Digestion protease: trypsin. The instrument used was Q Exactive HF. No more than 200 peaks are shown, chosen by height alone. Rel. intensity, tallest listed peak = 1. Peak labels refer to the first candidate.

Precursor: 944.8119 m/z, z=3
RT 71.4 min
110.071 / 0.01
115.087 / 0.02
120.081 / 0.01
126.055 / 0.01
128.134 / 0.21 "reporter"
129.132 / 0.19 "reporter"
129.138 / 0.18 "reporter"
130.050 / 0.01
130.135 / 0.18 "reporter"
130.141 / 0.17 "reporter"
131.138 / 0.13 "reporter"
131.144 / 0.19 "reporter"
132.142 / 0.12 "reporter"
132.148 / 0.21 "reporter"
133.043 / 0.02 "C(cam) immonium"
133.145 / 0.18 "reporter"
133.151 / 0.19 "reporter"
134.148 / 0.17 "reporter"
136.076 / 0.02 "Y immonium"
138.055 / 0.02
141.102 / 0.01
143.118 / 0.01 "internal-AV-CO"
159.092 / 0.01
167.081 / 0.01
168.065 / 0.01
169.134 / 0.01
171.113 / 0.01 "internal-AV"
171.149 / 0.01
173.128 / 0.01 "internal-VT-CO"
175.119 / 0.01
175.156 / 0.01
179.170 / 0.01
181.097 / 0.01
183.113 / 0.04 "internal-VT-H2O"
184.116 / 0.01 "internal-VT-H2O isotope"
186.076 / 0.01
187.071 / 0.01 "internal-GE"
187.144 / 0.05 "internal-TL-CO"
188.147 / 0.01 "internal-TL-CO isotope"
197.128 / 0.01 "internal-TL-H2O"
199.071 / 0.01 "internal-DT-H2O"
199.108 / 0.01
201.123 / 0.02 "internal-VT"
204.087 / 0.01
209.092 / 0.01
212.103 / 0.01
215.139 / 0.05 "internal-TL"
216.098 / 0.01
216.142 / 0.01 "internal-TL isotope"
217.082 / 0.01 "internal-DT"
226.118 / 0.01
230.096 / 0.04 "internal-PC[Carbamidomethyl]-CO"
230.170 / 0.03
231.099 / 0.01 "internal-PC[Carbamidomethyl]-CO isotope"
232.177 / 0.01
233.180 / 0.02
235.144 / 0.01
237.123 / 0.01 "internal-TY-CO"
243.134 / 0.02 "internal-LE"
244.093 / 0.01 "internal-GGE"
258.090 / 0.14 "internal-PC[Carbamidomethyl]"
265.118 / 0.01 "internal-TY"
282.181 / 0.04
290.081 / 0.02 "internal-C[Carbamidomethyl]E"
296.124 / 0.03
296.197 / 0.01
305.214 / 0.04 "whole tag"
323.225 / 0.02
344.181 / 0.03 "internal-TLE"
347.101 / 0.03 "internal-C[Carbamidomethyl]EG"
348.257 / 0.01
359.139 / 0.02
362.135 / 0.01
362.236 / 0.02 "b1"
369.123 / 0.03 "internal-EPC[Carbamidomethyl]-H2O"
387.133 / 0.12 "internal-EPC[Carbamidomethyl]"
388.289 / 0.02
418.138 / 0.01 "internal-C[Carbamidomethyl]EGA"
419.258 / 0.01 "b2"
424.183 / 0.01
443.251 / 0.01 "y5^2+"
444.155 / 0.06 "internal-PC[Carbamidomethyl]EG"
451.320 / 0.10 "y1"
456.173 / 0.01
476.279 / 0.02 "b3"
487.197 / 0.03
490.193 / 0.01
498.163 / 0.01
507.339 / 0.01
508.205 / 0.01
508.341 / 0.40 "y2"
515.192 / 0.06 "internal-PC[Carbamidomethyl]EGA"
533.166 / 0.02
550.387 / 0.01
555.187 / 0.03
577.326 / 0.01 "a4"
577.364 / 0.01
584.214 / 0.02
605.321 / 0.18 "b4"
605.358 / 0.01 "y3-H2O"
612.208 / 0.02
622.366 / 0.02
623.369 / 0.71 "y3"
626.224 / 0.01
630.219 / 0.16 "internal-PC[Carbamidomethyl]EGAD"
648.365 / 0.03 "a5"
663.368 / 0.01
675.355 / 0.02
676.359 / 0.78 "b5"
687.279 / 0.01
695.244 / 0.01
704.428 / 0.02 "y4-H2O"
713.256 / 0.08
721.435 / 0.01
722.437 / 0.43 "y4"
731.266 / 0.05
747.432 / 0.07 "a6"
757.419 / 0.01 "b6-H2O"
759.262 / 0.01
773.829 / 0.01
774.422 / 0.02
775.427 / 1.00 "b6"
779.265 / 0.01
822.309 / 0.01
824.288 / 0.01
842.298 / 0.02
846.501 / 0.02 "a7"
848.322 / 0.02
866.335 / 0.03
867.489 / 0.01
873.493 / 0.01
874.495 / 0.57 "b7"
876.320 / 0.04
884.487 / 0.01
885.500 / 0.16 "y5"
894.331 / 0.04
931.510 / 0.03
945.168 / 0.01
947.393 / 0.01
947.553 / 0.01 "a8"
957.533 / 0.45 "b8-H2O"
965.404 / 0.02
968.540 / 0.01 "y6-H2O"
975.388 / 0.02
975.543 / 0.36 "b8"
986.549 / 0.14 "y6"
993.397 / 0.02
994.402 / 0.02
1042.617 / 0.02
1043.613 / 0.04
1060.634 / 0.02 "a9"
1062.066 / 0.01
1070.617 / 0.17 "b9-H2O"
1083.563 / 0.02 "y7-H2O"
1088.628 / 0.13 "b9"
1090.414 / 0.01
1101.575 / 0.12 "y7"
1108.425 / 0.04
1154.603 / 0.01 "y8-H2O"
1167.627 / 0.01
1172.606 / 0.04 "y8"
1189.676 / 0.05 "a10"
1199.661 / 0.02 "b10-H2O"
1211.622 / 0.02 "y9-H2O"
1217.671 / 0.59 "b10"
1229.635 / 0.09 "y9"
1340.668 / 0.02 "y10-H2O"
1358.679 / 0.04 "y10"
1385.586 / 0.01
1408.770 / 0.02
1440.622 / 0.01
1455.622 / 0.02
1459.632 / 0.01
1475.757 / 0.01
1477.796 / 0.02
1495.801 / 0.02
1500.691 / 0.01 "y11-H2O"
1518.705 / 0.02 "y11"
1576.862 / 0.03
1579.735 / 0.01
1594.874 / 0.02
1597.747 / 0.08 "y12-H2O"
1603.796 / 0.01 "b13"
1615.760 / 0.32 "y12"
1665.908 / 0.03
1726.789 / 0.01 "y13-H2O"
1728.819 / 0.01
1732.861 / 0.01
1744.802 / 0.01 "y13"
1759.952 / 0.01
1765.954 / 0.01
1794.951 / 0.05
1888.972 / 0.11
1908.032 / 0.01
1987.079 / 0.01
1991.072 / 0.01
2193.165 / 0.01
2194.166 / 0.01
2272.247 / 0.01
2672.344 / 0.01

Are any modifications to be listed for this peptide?
Yes, the peptide is modified: a TMTpro tag on the N-terminus, carbamidomethylation on C12, deamidation on N20 and a TMTpro tag on K22.

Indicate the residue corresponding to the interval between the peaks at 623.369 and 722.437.
The interval measures 99.068 and matches valine (V), residue mass 99.068.

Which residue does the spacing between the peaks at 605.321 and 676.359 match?
The interval measures 71.038 and matches alanine (A), residue mass 71.037.

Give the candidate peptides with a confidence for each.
{"[TMTpro]-GGGEAVVTLEPC[Carbamidomethyl]EGADTYVN[Deamidated]GK[TMTpro]": "high, 99%"}

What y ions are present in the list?
y1, y2, y3, y4, y5, y6, y7, y8, y9, y10, y11, y12 and y13.

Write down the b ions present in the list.
b1, b2, b3, b4, b5, b6, b7, b8, b9, b10 and b13.

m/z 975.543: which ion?
m/z 975.543 corresponds to b8, i.e. the first 8 residues (GGGEAVVT), charge 1+.